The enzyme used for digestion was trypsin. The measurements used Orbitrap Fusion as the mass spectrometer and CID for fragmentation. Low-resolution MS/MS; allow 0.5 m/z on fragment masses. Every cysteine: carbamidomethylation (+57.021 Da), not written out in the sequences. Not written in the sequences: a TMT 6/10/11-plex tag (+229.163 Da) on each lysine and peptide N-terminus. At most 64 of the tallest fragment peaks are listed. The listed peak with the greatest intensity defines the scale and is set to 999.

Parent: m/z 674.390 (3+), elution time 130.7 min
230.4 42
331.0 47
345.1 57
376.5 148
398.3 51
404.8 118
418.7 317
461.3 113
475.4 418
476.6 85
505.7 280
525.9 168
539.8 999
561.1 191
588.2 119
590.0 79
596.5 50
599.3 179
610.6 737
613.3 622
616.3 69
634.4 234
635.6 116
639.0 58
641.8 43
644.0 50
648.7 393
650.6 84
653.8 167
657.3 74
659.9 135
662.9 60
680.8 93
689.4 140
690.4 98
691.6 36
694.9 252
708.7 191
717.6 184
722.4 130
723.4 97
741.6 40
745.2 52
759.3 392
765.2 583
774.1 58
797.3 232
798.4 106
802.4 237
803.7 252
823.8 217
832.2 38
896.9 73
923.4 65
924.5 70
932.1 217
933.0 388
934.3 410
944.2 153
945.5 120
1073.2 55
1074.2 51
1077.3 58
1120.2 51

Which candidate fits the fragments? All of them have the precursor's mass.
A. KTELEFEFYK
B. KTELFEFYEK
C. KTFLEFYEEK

C. The b and y ions that match come to 5 for A, 8 for B and 13 for C.

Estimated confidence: 99%
Fragment matches: 613.3 = b(6)++, 759.3 = b(8)++, 418.7 = b(3)++, 634.4 = y(3), 797.3 = y(4), 823.8 = b(9)++, 376.5 = y(1), 635.6 = y(3) 13C, 798.4 = y(4) 13C, 616.3 = y(3)-H2O